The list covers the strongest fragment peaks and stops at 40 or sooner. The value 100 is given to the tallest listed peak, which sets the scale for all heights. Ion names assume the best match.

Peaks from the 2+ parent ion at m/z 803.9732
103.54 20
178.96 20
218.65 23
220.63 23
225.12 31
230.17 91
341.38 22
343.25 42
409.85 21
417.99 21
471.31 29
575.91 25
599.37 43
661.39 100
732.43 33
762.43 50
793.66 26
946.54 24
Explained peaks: 661.39 (y4), 732.43 (y5), 343.25 (b1), 471.31 (b2), 599.37 (b3), 762.43 (b4), 946.54 (b6), 230.17 (intact tag)
Top hit: [TMT6plex]-LQQYIAPGMK[TMT6plex]
Probability: 99%
Other possibilities: none found
Error: +0.0 ppm; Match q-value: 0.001; Source protein: Ephrin type-B receptor 3 (EPHB3, P54753); Protein's organism: Homo sapiens; Measured neutral mass: 1605.932 Da; Residues whose order the peaks leave open: P7-K10

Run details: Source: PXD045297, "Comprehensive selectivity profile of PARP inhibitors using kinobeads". The sample under study is from Homo sapiens. Conditions of this sample: material: lysate mix of HEK293, K-562, HepG2 cells and placenta; method: kinobeads pull-down, TMT labelled. For digestion, trypsin was used.